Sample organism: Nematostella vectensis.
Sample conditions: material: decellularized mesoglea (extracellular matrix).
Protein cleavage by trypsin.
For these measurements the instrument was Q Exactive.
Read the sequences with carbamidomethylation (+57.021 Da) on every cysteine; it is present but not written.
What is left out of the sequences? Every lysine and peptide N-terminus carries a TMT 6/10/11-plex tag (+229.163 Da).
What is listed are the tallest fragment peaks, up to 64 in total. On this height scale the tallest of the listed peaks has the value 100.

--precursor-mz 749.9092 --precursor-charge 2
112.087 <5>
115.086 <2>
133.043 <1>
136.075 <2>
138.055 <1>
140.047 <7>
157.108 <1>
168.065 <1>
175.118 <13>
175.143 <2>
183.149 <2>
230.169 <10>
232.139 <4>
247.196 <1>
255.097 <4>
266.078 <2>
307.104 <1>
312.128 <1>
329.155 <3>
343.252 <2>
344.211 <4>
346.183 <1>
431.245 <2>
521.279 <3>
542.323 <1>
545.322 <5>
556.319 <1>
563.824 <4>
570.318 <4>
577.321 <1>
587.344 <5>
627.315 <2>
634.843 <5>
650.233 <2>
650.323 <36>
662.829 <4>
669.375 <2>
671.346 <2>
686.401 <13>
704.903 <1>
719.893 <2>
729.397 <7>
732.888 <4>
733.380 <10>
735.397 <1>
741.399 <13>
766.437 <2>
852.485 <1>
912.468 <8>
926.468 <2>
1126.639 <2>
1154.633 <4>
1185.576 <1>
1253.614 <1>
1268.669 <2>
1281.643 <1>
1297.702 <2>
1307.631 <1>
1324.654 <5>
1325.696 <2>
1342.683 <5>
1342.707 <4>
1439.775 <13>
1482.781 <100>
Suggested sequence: NSRPVCPINGR
Assignment confidence: very strong, 99%
Precursor mass error: +0.1 ppm
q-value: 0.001
Source protein: carbonic anhydrase (NEMVEDRAFT_v1g107048, A7S762)
Location: 226-236
Measured neutral mass: 1497.804 Da
Fragment annotation:
m/z 112.087: Imm-R-NH3
m/z 133.043: Imm-C(cam)
m/z 157.108: y1-H2O
m/z 175.118: y1
m/z 230.169: tag ion
m/z 232.139: y2
m/z 329.155: y3-NH3
m/z 344.211: b1
m/z 346.183: y3
m/z 431.245: b2
m/z 556.319: y5
m/z 570.318: b3-NH3
m/z 577.321: b8²⁺
m/z 587.344: b3
m/z 741.399: precursor-NH3²⁺
m/z 766.437: b5-NH3
m/z 912.468: y8
m/z 926.468: b6-NH3